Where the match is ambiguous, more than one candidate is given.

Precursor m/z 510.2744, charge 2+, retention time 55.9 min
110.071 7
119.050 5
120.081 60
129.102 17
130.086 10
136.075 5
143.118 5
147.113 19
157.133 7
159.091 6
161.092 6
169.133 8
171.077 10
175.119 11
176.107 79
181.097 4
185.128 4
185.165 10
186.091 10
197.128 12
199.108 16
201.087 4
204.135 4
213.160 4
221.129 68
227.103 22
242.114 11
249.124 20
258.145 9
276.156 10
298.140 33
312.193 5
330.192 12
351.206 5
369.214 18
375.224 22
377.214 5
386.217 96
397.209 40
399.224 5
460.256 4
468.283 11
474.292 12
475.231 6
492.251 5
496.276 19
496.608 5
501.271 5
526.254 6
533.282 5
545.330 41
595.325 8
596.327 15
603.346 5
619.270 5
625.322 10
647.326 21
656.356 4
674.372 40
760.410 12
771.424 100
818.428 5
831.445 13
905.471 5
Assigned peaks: 147.11 = y1 +K, 276.16 = y2 +E, 375.22 = y3 +V, 474.29 = y4 +V, 545.33 = y5 +A, 674.37 = y6 +E, 771.42 = y7 +P, 386.22 = y7^2, 249.12 = b2 +FT, 129.10 = y1-18, 130.09 = y1-17, 258.15 = y2-18, 656.36 = y6-18, 377.21 = y7-18^2, 221.13 = a2, 501.27 = p-18^2, 181.10 = int. TP-18, 199.11 = int. TP, 201.09 = int. EA, 227.10 = int. PE, 298.14 = int. PEA, 397.21 = int. PEAV, 399.22 = int. EAVV, 496.28 = int. PEAVV, 625.32 = int. PEAVVE, 120.08 = immonium F
Matches:
1. FTPEAVVEK, probability 0.99
Molecular formula: C47H74N10O15 | Calculated mass: 1018.5335 Da | Precursor mass error: +0.7 ppm | Explained intensity: 65% | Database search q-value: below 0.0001 | Source protein: DNA polymerase I (polA, P9WNU5) | Species: Mycobacterium tuberculosis | Neutral mass: 1018.534 Da | Residues the ladder does not order: F1-T2
Probably co-isolated: TSALNATWR, 2+, precursor 510.27. Ions: 175.12 = y1, 533.28 = y4, 647.33 = y5, 760.41 = y6, 831.45 = y7

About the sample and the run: organism=Mycobacterium tuberculosis H37Rv. Protein cleavage by trypsin. Instrument for these spectra: Orbitrap Eclipse.